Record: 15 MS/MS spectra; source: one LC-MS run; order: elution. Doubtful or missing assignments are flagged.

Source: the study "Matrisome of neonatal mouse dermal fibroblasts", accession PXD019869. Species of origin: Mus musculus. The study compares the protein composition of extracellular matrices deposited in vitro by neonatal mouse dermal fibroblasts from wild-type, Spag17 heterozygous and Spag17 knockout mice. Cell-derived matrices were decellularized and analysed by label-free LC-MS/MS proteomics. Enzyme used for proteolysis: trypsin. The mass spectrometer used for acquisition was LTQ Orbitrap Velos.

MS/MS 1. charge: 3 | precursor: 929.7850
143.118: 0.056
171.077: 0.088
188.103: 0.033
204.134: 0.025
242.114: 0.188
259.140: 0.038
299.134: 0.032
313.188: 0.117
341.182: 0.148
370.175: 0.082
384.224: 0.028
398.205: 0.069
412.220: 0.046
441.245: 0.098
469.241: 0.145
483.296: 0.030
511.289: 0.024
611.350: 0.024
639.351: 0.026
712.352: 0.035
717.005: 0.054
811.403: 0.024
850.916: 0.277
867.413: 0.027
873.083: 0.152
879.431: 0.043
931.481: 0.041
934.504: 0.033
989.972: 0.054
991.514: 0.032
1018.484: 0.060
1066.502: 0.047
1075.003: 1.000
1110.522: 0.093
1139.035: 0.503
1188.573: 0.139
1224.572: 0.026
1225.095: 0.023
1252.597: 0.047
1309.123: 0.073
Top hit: GIP(+15.99)GAVGAP(+15.99)GPAGASGDRGEAGAAGPSGP(+15.99)AGPR [0.15] or GIP(+15.99)GAVGAP(+15.99)GPAGASGDRGEAGAAGP(+15.99)SGPAGPR [0.15] or GIP(+15.99)GAVGAP(+15.99)GPAGASGDRGEAGAAGPSGPAGP(+15.99)R [0.15]
These differ only in where the modification sits.
Fragment assignments for the first candidate:
811.40	y9
712.35	y16++
989.97	y23++
1018.48	y24++
1075.00	y25++
1110.52	y26++
1139.04	y27++
1188.57	y28++
1252.60	y30++
1309.12	y31++
873.08	y31+++
341.18	b4
412.22	b5
511.29	b6
639.35	b8
1066.50	y25-NH3++
143.12	a2
313.19	a4
384.22	a5
483.30	a6
611.35	a8
171.08	internal P(+15.99)G
242.11	internal P(+15.99)GA
299.13	internal GAP(+15.99)G
398.21	internal P(+15.99)GAVG
469.24	internal P(+15.99)GAVGA

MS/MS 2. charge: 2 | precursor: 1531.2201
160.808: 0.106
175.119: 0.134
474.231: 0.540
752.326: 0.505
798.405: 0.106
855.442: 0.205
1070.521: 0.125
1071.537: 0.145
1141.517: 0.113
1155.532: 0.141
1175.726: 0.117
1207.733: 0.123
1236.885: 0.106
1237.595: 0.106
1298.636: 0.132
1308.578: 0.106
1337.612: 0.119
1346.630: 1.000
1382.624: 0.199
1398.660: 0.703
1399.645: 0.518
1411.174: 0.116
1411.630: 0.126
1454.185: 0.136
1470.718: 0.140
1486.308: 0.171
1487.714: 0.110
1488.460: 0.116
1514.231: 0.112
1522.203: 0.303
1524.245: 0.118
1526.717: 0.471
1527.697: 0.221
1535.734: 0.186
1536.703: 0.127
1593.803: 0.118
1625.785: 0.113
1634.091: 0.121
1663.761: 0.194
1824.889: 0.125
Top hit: GPSGAP(+15.99)GPDGNKGEAGAVGAP(+15.99)GSAGASGPGGLP(+15.99)GER [0.35]
Fragment assignments:
175.12	y1
474.23	y4
798.41	y8
855.44	y9
1070.52	y12
1398.66	y16
1526.72	y18
1625.79	y19
1824.89	y22
1346.63	y31++
1454.19	y34++
752.33	b9
1308.58	b15
1663.76	b20
1337.61	y31-H2O++
1522.20	p-H2O++

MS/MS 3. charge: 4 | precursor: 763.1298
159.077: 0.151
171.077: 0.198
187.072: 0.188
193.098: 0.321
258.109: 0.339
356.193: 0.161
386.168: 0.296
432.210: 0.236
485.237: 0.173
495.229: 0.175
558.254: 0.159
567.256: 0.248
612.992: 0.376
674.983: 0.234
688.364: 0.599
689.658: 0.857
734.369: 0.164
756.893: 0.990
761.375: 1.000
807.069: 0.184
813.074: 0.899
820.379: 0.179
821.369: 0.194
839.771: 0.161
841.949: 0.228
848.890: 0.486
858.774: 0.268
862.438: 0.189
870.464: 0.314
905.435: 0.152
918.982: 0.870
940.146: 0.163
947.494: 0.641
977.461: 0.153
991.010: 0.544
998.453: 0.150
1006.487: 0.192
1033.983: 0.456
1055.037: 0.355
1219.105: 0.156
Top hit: GEAGAVGAP(+15.99)GSAGASGPGGLP(+15.99)GERGAAGIP(+15.99)GGKGEK [0.35]
Fragment assignments:
688.36	y7
756.89	y16++
841.95	y18++
870.46	y19++
918.98	y20++
612.99	y20+++
947.49	y21++
991.01	y22++
1055.04	y24++
1219.11	y28++
813.07	y28+++
187.07	b2
258.11	b3
386.17	b5
485.24	b6
998.45	b13
159.08	a2
171.08	internal P(+15.99)G
356.19	internal P(+15.99)GGK

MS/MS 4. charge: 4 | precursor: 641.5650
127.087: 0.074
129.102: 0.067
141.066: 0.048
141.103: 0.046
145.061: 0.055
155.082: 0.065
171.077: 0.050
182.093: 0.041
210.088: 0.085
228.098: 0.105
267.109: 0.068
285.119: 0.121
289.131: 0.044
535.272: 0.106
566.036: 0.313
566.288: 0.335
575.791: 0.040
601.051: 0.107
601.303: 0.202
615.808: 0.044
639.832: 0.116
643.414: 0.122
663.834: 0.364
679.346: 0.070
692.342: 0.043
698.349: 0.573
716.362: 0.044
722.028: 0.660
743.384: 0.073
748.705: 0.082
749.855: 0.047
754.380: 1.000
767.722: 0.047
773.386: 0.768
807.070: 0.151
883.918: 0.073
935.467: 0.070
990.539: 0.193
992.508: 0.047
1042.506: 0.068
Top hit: GSTGPAGIRGPNGDAGRP(+15.99)GEP(+15.99)GLMGPR [0.30]
Fragment assignments:
743.38	y7
1042.51	y10
663.83	y13++
749.86	y15++
883.92	y18++
679.35	y20+++
698.35	y21+++
722.03	y22+++
754.38	y23+++
773.39	y24+++
807.07	y25+++
145.06	b2
228.10	b3-H2O
285.12	b4-H2O
127.09	internal GP-CO
155.08	internal GP
171.08	internal P(+15.99)G

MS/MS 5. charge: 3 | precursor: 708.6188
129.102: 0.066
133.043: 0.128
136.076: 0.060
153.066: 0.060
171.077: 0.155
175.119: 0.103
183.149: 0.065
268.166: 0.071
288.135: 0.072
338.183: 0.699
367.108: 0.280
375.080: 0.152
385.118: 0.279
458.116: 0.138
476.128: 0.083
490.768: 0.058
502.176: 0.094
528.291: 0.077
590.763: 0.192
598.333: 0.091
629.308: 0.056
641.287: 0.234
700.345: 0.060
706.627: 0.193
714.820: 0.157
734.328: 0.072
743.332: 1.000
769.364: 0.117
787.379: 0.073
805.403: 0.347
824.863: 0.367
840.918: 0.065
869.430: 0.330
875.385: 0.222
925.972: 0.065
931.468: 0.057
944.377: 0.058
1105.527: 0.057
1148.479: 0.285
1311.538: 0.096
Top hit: C(+39.99)AC(+57.02)TYGFTGPQC(+57.02)ERDYR [0.75]
Fragment assignments:
175.12	y1
338.18	y2
590.76	y9++
641.29	y10++
714.82	y11++
743.33	y12++
824.86	y13++
875.39	y14++
375.08	b3
476.13	b4
734.33	y12-H2O++
458.12	b4-H2O
133.04	imm C(cam)
136.08	imm Y

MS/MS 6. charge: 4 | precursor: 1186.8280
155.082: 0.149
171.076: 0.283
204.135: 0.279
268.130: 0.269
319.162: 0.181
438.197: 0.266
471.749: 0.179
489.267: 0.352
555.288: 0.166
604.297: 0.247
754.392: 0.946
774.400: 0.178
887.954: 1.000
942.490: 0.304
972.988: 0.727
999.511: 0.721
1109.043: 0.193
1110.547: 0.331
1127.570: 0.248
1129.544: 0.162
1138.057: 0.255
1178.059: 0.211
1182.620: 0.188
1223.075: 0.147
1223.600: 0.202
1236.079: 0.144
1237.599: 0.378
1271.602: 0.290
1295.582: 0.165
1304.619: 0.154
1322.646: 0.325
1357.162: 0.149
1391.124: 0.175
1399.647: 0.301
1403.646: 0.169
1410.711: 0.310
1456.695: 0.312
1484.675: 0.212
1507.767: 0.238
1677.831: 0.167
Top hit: MPLKLLTNHYEQC(+57.02)WKYYC(+57.02)LPSGWGSYGLAVEEELHLTEK picked at isotope +1 [0.50]
Fragment assignments:
1127.57	y9
887.95	y16++
1129.54	y37++++
1271.60	b19++
1110.55	y9-NH3
555.29	y9-H2O++
1456.70	y25-NH3++

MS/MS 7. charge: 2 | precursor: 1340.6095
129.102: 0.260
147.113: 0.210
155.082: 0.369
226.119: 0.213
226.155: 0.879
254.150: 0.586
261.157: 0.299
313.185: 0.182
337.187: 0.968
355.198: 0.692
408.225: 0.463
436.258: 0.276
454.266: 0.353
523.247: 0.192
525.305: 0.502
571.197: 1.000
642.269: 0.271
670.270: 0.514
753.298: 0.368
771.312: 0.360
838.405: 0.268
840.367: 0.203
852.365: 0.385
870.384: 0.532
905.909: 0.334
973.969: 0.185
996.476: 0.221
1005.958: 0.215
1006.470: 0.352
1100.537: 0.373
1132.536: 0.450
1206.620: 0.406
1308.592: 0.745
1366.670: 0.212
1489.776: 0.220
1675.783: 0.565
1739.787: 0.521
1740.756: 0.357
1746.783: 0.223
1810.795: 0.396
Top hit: C(+39.99)WSPGVTVAPEM(+15.99)C(+57.02)PIRSTEDFNK [0.25] or C(+39.99)WSPGVTVAP(+15.99)EMC(+57.02)PIRSTEDFNK [0.15]
These differ only in where the modification sits.
Fragment assignments for the first candidate:
147.11	y1
261.16	y2
408.23	y3
523.25	y4
840.37	y7
996.48	y8
1206.62	y10
1739.79	y14
1810.80	y15
905.91	y15++
1005.96	y17++
1132.54	y20++
571.20	b5
670.27	b6
771.31	b7
870.38	b8
129.10	y1-H2O
1675.78	y14-CH4SO
973.97	y17-CH4SO++
1100.54	y20-CH4SO++
753.30	b7-H2O
852.37	b8-H2O
642.27	a6
1308.59	p-CH4SO++
155.08	internal PG
254.15	internal PGV
355.20	internal PGVT
454.27	internal PGVTV
525.31	internal PGVTVA

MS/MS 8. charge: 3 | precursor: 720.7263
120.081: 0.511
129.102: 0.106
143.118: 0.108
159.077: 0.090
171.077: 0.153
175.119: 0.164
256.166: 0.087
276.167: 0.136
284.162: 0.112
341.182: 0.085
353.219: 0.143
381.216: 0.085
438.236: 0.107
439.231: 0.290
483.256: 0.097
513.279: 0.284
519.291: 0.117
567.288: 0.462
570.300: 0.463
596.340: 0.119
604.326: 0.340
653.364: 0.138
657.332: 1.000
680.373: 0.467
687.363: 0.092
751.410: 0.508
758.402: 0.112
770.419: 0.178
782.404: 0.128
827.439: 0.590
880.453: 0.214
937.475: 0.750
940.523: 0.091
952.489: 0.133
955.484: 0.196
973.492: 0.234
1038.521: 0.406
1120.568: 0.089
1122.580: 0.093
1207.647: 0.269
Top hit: LGPVSPAPSQPNSQIRQNIR picked at isotope +1 [0.35] or LGPVSPAPSQPN(+0.98)SQIRQNIR [0.05]
The 1 Da shift has two readings: isotope or deamidation.
Fragment assignments for the first candidate:
175.12	y1
513.28	y4-NH3
1207.65	y10-H2O
604.33	y10-H2O++
143.12	a2

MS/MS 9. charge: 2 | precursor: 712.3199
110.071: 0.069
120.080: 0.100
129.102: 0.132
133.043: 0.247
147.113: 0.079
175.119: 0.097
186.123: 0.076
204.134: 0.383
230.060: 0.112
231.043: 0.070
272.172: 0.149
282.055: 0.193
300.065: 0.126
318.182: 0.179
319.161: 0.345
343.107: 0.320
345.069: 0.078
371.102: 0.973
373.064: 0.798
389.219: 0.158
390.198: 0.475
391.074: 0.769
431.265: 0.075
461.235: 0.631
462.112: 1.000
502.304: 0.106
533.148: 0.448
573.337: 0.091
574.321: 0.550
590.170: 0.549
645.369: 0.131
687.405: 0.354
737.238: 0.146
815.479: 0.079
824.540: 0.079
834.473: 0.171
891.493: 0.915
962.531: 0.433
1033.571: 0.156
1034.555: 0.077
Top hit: C(+39.99)SC(+57.02)AAGFLLAADGK [0.75]
Fragment assignments:
147.11	y1
204.13	y2
319.16	y3
390.20	y4
461.24	y5
574.32	y6
687.41	y7
834.47	y8
891.49	y9
962.53	y10
1033.57	y11
231.04	b2
391.07	b3
462.11	b4
533.15	b5
590.17	b6
737.24	b7
129.10	y1-H2O
186.12	y2-H2O
373.06	b3-H2O
318.18	internal GFL
389.22	internal AGFL
431.27	internal GFLL
120.08	imm F
133.04	imm C(cam)

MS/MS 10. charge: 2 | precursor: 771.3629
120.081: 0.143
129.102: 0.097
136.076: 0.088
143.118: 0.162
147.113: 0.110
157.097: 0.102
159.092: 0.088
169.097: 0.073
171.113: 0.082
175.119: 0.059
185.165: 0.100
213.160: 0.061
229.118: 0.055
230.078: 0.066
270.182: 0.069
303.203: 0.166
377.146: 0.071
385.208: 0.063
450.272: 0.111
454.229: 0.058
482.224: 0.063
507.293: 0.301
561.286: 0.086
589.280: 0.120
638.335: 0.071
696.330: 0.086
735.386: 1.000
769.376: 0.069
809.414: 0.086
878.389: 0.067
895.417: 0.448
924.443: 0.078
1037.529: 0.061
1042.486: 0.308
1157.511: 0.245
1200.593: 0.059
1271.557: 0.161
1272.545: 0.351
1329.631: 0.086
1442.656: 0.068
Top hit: VGIN(+0.98)DFC(+57.02)PMGFGVK [0.90] or VGINDFC(+57.02)PMGFGVK picked at isotope +1 [0.05]
The 1 Da shift has two readings: isotope or deamidation.
Molecular formula: C69H104N16O20S2 | Protein: Biglycan (Bgn, P28653) | Location: 316-329 | Protein's organism: Mus musculus
Fragment assignments for the first candidate:
147.11	y1
303.20	y3
450.27	y4
507.29	y5
638.34	y6
735.39	y7
895.42	y8
1042.49	y9
1157.51	y10
1272.55	y11
1442.66	y13
157.10	b2
270.18	b3
385.21	b4
878.39	y8-NH3
482.22	b5-H2O
129.10	a2
143.12	internal GI-CO
171.11	internal GI
229.12	internal IN(+0.98)
589.28	internal PMGFGV
120.08	imm F

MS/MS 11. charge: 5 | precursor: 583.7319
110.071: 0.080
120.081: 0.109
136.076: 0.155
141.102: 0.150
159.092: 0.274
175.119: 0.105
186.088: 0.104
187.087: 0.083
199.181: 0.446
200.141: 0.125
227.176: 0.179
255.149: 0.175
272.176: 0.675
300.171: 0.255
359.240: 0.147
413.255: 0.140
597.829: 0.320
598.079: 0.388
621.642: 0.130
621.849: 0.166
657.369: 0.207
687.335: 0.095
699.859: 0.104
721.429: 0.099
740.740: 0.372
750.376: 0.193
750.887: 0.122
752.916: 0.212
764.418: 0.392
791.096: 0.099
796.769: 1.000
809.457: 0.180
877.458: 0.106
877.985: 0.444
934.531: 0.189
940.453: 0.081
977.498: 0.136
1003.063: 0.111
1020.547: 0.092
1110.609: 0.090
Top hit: ILWIPAGASHLHISQLRPSSNYLALR picked at isotope +1 [0.99]
Molecular formula: C134H213N39O34 | Protein: ADAMTS-like protein 4 (Adamtsl4, Q80T21) | Location: 467-492 | Protein's organism: Mus musculus
Fragment assignments:
175.12	y1
359.24	y3
1020.55	y9
752.92	y13++
809.46	y14++
877.99	y15++
934.53	y16++
1003.06	y17++
1110.61	y20++
740.74	y20+++
764.42	y21+++
796.77	y22+++
227.18	b2
413.26	b3
199.18	a2
272.18	internal LW-CO
300.17	internal LW
110.07	imm H
136.08	imm Y
159.09	imm W

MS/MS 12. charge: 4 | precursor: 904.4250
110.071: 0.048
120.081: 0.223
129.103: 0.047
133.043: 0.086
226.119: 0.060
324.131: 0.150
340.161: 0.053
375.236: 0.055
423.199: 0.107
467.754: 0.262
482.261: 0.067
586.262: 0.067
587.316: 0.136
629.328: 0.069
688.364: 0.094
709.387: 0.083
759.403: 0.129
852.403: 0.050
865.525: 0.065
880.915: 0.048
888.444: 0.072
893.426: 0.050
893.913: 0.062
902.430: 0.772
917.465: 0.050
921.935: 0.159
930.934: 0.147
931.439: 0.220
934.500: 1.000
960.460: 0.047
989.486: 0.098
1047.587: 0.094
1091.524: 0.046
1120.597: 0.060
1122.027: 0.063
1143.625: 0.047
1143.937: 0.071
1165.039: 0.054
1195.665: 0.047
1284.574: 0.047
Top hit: EGHVYGFGLSN(+0.98)YHQLGTPGTGSC(+57.02)FIPQNLTSFK [0.55] or EGHVYGFGLSNYHQ(+0.98)LGTPGTGSC(+57.02)FIPQNLTSFK [0.25]
These differ only in where the modification sits.
Fragment assignments for the first candidate:
482.26	y4
709.39	y6
934.50	y8
467.75	y8++
1047.59	y9
324.13	b3
423.20	b4
586.26	b5
960.46	b9
852.40	b15++
880.92	b16++
931.44	b17++
1284.57	b24++
129.10	y1-H2O
917.47	y8-NH3
1122.03	b22-H2O++
226.12	internal PQ
340.16	internal PQN
110.07	imm H
120.08	imm F
133.04	imm C(cam)

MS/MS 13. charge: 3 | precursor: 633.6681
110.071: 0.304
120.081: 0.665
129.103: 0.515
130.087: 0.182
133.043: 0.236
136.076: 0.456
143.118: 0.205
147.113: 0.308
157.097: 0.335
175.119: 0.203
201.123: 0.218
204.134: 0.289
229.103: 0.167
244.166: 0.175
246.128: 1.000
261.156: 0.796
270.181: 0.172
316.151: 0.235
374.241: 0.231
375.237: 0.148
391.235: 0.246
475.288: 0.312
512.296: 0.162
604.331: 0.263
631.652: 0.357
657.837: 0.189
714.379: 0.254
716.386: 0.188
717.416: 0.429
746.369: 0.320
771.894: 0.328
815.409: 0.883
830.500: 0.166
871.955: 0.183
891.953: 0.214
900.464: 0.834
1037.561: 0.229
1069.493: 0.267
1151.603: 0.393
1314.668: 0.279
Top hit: not identified

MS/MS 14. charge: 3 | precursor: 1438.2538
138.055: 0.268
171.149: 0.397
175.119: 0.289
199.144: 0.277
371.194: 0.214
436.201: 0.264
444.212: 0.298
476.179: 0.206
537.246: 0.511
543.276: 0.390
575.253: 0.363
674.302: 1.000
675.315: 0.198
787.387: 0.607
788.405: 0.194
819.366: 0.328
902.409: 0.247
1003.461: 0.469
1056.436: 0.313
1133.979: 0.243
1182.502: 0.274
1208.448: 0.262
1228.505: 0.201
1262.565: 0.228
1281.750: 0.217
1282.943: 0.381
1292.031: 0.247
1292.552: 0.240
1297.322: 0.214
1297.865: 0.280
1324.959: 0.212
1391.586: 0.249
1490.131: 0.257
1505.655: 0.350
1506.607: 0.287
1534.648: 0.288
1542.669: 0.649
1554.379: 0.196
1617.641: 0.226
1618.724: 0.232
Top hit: VVGDTAMC(+57.02)SC(+57.02)FPGYAIMADGVSC(+57.02)EDINEC(+57.02)VTDLHTC(+57.02)TR picked at isotope +1 [0.65]
Fragment assignments:
175.12	y1
436.20	y3
537.25	y4
674.30	y5
787.39	y6
902.41	y7
1003.46	y8
1262.57	y10
1391.59	y11
1505.66	y12
1618.72	y13
1292.03	y22++
1542.67	y27++
199.14	b2
371.19	b4
543.28	b6
1182.50	y20-NH3++
171.15	a2
476.18	internal VSC(+57.02)E

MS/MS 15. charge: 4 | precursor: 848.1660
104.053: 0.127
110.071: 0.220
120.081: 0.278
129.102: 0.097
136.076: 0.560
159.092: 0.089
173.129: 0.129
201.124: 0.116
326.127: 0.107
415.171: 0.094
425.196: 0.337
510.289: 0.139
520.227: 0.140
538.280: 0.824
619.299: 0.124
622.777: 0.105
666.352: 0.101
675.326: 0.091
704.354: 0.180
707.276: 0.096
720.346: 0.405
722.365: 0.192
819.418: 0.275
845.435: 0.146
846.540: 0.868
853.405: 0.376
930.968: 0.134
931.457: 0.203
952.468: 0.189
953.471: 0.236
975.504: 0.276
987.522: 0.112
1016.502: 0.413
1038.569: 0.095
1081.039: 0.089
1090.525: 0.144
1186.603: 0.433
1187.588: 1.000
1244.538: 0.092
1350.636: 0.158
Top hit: HGMVIPSMYN(+0.98)NLGLFINHYPN(+0.98)GVVTVNC(+57.02)AR [0.40] or HGMVIPSMYNN(+0.98)LGLFINHYPN(+0.98)GVVTVNC(+57.02)AR [0.35] or HGMVIPSMYNNLGLFIN(+0.98)HYPNGVVTVNC(+57.02)AR picked at isotope +1 [0.15]
Protein: Periostin (Postn, Q62009) | Location: 183-212 | Protein's organism: Mus musculus
Fragment assignments for the first candidate:
520.23	y4
619.30	y5
720.35	y6
819.42	y7
975.50	y9
1090.53	y10
1187.59	y11
1350.64	y12
931.46	y16++
1016.50	y18++
326.13	b3
425.20	b4
538.28	b5
722.37	b7
853.41	b8
704.35	b7-H2O
173.13	internal VT-CO
201.12	internal VT
415.17	internal NHY
104.05	imm M
110.07	imm H
120.08	imm F
136.08	imm Y